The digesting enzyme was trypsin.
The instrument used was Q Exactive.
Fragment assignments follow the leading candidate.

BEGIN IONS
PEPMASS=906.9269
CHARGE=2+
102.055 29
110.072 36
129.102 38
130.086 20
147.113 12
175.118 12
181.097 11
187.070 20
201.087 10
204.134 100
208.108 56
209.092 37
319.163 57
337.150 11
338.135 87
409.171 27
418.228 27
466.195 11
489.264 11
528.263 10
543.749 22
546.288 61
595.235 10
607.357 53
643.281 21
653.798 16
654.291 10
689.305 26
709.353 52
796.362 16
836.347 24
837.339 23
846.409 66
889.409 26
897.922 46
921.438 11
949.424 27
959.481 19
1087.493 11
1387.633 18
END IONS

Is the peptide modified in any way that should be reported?
Nope.

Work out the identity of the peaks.
147.113 y1, 204.134 y2, 319.163 y3, 418.228 y4, 489.264 y5, 546.288 y6, 709.353 y7, 846.409 y8, 959.481 y9, 1387.633 y13, 129.102 y1-H2O, 130.086 y1-NH3, 208.108 b2-H2O, 209.092 b2-NH3, 337.150 b3-H2O, 338.135 b3-NH3, 409.171 b4-NH3, 466.195 b5-NH3, 595.235 b6-NH3, 836.347 b8-H2O, 837.339 b8-NH3, 949.424 b9-H2O, 1087.493 b10-NH3, 543.749 b10-H2O++, 653.798 b12-H2O++, 654.291 b12-NH3++, 689.305 b13-H2O++, 796.362 b15-H2O++, 897.922 precursor-H2O++, 187.070 GE internal, 201.087 EA internal, 102.055 Imm-E, 110.072 Imm-H

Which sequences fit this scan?
1. QPEAGENQIHYGAVDGK (0.99)

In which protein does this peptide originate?
Clustered mitochondria protein homolog (clu1, Q7RY84), residues 490 to 506.